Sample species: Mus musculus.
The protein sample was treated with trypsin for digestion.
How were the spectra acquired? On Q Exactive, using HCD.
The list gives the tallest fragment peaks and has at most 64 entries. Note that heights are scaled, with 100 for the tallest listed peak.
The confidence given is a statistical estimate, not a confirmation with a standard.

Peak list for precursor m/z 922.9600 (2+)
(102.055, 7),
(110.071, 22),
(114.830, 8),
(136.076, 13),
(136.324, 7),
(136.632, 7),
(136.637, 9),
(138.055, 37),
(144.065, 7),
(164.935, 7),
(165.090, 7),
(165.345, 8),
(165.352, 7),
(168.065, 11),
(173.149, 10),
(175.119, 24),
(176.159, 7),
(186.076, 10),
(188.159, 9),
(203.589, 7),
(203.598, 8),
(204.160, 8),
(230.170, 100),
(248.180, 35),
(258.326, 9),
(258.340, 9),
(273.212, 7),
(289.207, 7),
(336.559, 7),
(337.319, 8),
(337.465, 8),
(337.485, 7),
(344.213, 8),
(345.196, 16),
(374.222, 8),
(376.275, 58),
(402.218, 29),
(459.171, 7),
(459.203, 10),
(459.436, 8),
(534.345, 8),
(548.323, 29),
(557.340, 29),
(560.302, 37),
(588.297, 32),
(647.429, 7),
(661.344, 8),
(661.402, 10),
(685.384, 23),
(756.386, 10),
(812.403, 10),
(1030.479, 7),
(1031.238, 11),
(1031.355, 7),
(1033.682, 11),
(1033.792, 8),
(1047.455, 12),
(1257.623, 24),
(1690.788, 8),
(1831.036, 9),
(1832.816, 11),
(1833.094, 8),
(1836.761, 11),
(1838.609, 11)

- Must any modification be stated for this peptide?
  Affirmative: a TMT 6/10/11-plex tag on the N-terminus, carbamidomethylation on C7 and a TMT 6/10/11-plex tag on K12.

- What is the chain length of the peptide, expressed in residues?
  Residues: 12.

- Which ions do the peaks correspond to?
  y1 +K(tmt) = 376.275, y3 +GD = 548.323, y4 +H = 685.384, y9 = 1257.623, b1 +(tmt)-D = 345.196, b2 +G = 402.218, b3 +W = 588.297, b5 +PA = 756.386, b7 +MC(cam) = 1047.455, a2 = 374.222, a3 = 560.302, imm H = 110.071, whole tag = 230.170

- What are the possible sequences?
    (tmt)-DGWPAMC(cam)IHGDK(tmt) (0.99)

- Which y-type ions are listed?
  y1, y3, y4 and y9.

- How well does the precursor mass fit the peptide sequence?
  Computed m/z 922.9630, giving -3.3 ppm error.

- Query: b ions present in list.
  b1, b2, b3, b5 and b7.

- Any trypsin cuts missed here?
  The peptide contains none.